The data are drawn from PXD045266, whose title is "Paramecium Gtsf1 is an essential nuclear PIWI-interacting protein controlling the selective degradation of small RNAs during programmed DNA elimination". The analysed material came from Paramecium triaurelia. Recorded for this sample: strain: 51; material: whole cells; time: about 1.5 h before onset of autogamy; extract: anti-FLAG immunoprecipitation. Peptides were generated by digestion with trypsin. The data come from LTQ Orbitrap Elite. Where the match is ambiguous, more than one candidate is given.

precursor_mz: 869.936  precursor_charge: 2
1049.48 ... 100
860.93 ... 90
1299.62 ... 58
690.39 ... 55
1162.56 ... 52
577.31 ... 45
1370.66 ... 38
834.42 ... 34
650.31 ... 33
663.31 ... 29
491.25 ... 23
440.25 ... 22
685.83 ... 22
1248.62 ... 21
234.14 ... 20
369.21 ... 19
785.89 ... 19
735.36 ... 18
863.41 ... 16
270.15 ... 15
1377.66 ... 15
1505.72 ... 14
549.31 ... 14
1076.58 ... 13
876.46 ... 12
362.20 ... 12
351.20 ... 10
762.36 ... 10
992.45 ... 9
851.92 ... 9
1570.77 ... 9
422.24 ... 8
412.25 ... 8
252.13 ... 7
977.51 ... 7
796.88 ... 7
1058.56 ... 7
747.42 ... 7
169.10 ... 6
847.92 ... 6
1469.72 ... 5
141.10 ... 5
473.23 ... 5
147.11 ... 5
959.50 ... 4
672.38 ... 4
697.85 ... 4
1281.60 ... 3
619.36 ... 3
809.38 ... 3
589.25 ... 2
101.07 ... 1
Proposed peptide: APTVAHIGETVGDEQSK (0.99)
Modified residues: none; Formula: C73H119N21O28; Calculated monoisotopic mass: 1737.8533 Da; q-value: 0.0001; Neutral mass: 1737.857 Da
Annotation:
mz,ion
147.11,y(1) +K
234.14,y(2) +S
362.20,y(3) +Q
491.25,y(4) +E
762.36,y(7) +VGD
863.41,y(8) +T
992.45,y(9) +E
1049.48,y(10) +G
1162.56,y(11) +I
1299.62,y(12) +H
650.31,y(12)++
1370.66,y(13) +A
685.83,y(13)++
1469.72,y(14) +V
735.36,y(14)++
1570.77,y(15) +T
785.89,y(15)++
834.42,y(16)++ +P
169.10,b(2) +AP
270.15,b(3) +T
369.21,b(4) +V
440.25,b(5) +A
577.31,b(6) +H
690.39,b(7) +I
747.42,b(8) +G
876.46,b(9) +E
977.51,b(10) +T
1076.58,b(11) +V
1248.62,b(13) +GD
1377.66,b(14) +E
1505.72,b(15) +Q
796.88,b(16)++ +S
473.23,y(4)-H2O
589.25,y(5)-NH3
1281.60,y(12)-H2O
252.13,b(3)-H2O
351.20,b(4)-H2O
422.24,b(5)-H2O
672.38,b(7)-H2O
959.50,b(10)-H2O
1058.56,b(11)-H2O
141.10,a(2)
412.25,a(5)
549.31,a(6)
860.93,parent-H2O++
619.36,internal-PTVAHI
101.07,Imm-Q